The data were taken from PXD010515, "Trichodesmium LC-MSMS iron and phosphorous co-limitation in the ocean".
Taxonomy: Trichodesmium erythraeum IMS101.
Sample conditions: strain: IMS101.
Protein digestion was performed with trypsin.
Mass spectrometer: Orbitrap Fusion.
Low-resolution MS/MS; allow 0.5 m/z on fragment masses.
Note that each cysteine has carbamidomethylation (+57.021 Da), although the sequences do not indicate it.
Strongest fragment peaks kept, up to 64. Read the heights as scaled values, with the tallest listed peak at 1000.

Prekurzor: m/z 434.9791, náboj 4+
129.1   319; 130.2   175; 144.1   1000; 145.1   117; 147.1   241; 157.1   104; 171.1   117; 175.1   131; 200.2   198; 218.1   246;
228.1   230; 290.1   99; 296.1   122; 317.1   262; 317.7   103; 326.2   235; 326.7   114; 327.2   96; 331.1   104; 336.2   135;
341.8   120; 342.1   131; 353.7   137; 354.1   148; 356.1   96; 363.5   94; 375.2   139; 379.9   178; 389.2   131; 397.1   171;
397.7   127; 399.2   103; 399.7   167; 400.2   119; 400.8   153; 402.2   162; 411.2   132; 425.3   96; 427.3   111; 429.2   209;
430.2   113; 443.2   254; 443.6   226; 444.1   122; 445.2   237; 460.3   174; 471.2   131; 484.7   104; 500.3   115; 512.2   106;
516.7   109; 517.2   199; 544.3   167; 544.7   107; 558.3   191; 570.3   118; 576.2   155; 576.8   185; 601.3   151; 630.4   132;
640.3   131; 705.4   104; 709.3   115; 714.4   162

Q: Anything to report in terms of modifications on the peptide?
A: Yes. Modification entry: oxidation on M7 and oxidation on M9.

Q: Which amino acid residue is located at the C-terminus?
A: Lysine, K.

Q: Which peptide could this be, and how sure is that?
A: RRPGPSM[Oxidation]SM[Oxidation]FLNIAK
Confidence: 99%

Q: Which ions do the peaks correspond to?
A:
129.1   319 a(1); 130.2   175 unassigned; 144.1   1000 unassigned; 145.1   117 unassigned; 147.1   241 y(1); 157.1   104 unassigned; 171.1   117 unassigned; 175.1   131 unassigned; 200.2   198 unassigned; 218.1   246 y(2);
228.1   230 unassigned; 290.1   99 unassigned; 296.1   122 unassigned; 317.1   262 unassigned; 317.7   103 unassigned; 326.2   235 unassigned; 326.7   114 unassigned; 327.2   96 unassigned; 331.1   104 y(3); 336.2   135 unassigned;
341.8   120 unassigned; 342.1   131 unassigned; 353.7   137 unassigned; 354.1   148 unassigned; 356.1   96 unassigned; 363.5   94 unassigned; 375.2   139 unassigned; 379.9   178 unassigned; 389.2   131 unassigned; 397.1   171 unassigned;
397.7   127 unassigned; 399.2   103 unassigned; 399.7   167 b(7)++; 400.2   119 unassigned; 400.8   153 unassigned; 402.2   162 unassigned; 411.2   132 unassigned; 425.3   96 unassigned; 427.3   111 unassigned; 429.2   209 unassigned;
430.2   113 unassigned; 443.2   254 b(8)++; 443.6   226 unassigned; 444.1   122 unassigned; 445.2   237 y(4); 460.3   174 unassigned; 471.2   131 unassigned; 484.7   104 unassigned; 500.3   115 unassigned; 512.2   106 unassigned;
516.7   109 b(9)++; 517.2   199 unassigned; 544.3   167 unassigned; 544.7   107 unassigned; 558.3   191 y(5); 570.3   118 unassigned; 576.2   155 unassigned; 576.8   185 unassigned; 601.3   151 unassigned; 630.4   132 unassigned;
640.3   131 unassigned; 705.4   104 y(6); 709.3   115 unassigned; 714.4   162 unassigned

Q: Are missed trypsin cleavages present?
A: Yes: after R1 (1 in all).

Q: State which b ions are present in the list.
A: b7, b8 and b9.